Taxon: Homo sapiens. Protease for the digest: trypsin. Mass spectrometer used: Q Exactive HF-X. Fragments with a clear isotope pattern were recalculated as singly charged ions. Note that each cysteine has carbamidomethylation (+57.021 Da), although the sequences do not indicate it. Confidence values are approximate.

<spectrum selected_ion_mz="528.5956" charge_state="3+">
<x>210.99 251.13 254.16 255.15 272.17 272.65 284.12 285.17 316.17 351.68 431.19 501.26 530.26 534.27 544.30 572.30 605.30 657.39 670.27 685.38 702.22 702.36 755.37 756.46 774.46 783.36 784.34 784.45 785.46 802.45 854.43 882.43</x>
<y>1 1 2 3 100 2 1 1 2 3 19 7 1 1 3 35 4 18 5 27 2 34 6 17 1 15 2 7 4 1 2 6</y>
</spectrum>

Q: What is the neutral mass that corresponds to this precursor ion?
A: The m/z less the proton mass (1.00728), all multiplied by 3, is 1582.765 Da.

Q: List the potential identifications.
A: RQFS[Phospho]ALVPAFDPR
Probability correct: 0.99
Other contenders: none in contention

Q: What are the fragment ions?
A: y2 272.17; y4 534.27; y5 605.30; y6 702.36; y6(2+) 351.68; b2 285.17; b5 670.27; b6 783.36; b7 882.43; y2-H2O 254.16; y2-NH3 255.15; b4-H3PO4 501.26; b4-H3PO4(2+) 251.13; b5-H3PO4 572.30; b6-H3PO4 685.38; b7-H3PO4 784.45; a6 755.37; a7 854.43; int(PAF) 316.17; int(PAFD) 431.19

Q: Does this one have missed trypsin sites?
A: 1 found, after R1.

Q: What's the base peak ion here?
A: Peak at m/z 272.17, assigned y2: the last 2 residues (PR), charge 1+.

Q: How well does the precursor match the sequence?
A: The calculated m/z is 528.5959, so the error is -0.5 ppm.

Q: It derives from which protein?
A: E3 ubiquitin-protein ligase HECTD1 (HECTD1, Q9ULT8), residues 1769 to 1781.